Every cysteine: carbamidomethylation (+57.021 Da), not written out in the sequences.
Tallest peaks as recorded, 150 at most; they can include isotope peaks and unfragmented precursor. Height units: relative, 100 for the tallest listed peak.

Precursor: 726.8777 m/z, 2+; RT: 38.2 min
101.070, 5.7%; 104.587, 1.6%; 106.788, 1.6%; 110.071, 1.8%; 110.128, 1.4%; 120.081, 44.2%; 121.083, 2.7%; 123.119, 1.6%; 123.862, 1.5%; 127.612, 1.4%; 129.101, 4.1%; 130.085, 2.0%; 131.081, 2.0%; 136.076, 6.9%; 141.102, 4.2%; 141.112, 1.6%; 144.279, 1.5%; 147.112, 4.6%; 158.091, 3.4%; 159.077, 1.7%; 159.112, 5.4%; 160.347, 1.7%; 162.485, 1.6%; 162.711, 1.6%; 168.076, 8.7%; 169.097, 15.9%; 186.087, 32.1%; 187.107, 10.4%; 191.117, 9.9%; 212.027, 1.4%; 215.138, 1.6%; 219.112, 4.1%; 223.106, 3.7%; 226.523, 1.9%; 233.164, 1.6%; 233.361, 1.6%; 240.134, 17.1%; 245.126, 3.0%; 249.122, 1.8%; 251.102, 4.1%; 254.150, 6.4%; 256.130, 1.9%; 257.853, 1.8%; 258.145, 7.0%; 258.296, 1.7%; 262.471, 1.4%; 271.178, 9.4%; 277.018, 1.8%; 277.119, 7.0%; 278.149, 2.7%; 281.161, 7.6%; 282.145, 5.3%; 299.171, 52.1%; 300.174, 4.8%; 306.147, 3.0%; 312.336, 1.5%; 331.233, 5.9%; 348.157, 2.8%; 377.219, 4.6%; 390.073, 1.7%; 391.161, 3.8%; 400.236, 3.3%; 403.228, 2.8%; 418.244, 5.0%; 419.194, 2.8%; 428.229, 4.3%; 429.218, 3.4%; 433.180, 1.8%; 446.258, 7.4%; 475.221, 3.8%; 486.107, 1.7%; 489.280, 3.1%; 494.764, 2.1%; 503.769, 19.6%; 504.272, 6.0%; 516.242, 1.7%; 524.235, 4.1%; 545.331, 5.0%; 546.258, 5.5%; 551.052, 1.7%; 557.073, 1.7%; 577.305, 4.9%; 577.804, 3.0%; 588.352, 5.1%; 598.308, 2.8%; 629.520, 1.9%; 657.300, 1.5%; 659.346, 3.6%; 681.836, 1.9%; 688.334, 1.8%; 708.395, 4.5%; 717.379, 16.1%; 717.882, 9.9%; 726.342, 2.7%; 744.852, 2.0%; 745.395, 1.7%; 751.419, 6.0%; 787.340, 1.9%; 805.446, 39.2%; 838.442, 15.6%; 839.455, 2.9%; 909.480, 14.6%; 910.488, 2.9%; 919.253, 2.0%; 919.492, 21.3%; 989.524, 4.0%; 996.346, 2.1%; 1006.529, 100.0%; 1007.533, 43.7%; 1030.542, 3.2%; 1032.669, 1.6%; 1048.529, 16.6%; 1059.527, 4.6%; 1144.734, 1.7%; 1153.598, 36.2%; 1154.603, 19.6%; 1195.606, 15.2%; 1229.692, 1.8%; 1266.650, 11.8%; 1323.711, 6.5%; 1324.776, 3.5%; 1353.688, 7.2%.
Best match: QGIFPASYVQVSR via the M+1 peak
Confidence: 0.90
PTMs: none
Formula: C66H102N18O19
Matched intensity: 63%
Bond coverage: 9 of 12
From protein: Vinexin (SORBS3, O60504)
Position in protein: 502-514
Taxon: Homo sapiens
Observed mass: 1451.741 Da (M+1 peak)
Peak assignments:
y4: 489.28
y5: 588.35
y6: 751.42
y7: 838.44
y8: 909.48
y9: 1006.53
y9 2+: 503.77
y10: 1153.60
y10 2+: 577.31
y12: 1323.71
b2: 186.09
b3: 299.17
y2-NH3: 245.13
y9-H2O 2+: 494.76
b2-H2O: 168.08
b3-H2O: 281.16
b3-NH3: 282.15
b4-H2O: 428.23
b4-NH3: 429.22
a1: 101.07
a2: 158.09
a3: 271.18
precursor-H2O 2+: 717.38
AS-CO internal: 131.08
PA-CO internal: 141.10
AS internal: 159.08
VS-CO internal: 159.11
PA internal: 169.10
VS internal: 187.11
SY-CO internal: 223.11
SY internal: 251.10
PAS internal: 256.13
PASY internal: 419.19
imm. F: 120.08
imm. Y: 136.08
imm. F isotope: 121.08
b3 isotope: 300.17
y9 2+ isotope: 504.27
y10 2+ isotope: 577.80
precursor-H2O 2+ isotope: 717.88
y8 isotope: 910.49
y9 isotope: 1007.53
y10 isotope: 1154.60

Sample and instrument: Sample from Homo sapiens. Digested with trypsin. Note that fragmentation was by HCD.